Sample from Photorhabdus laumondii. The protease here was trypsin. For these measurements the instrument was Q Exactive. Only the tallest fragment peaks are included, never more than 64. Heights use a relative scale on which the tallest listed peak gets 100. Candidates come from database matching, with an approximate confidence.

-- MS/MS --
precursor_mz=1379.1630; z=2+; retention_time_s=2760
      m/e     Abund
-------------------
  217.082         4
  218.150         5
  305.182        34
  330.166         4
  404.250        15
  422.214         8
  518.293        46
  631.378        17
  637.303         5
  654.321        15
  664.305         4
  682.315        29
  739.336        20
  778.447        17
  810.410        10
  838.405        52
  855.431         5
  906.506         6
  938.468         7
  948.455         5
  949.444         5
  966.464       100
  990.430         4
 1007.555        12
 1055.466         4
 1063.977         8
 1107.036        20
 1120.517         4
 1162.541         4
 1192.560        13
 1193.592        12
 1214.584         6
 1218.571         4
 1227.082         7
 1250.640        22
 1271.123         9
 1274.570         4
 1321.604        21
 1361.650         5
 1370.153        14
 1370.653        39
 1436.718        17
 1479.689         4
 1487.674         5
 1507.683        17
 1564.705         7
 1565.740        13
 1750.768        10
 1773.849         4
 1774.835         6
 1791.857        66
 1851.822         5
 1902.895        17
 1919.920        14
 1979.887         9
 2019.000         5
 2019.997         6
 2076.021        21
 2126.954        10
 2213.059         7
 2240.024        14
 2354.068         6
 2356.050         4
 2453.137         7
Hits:
#1 SELSQHGVQPEEWGGETQFINVSAK, 0.99
Molecular formula: C120H181N33O42
Monoisotopic mass: 2756.3042 Da
Precursor mass error: +2.6 ppm
Backbone bonds with an ion: 19 of 24
Source protein: Translation initiation factor IF-2 (infB, Q7MYY7)
Protein positions: 531-555
Organism: Photorhabdus laumondii
Marked peaks: 217.082: b2, 218.150: y2, 305.182: y3, 330.166: b3, 404.250: y4, 422.214: int(QHGV), 518.293: y5, 631.378: y6, 654.321: a6, 664.305: b6-H2O, 682.315: b6, 739.336: b7, 778.447: y7, 810.410: a8, 838.405: b8, 906.506: y8, 938.468: a9, 948.455: b9-H2O, 949.444: b9-NH3, 966.464: b9, 1007.555: y9, 1055.466: b19-NH3++, 1063.977: b19++, 1107.036: y20++, 1120.517: b20++, 1162.541: y21-NH3++, 1192.560: b11, 1214.584: y22++, 1218.571: b22-NH3++, 1227.082: b22++, 1250.640: y12, 1271.123: y23++, 1321.604: b12, 1370.153: p-H2O++, 1370.653: p-NH3++, 1436.718: y13, 1479.689: a13, 1507.683: b13, 1564.705: b14, 1750.768: b16, 1773.849: y16-H2O, 1774.835: y16-NH3, 1791.857: y16, 1851.822: b17, 1902.895: y17-NH3, 1919.920: y17, 1979.887: b18, 2019.000: y18, 2019.997: y18 M+1, 2076.021: y19, 2126.954: b19, 2213.059: y20, 2240.024: b20, 2354.068: b21, 2453.137: b22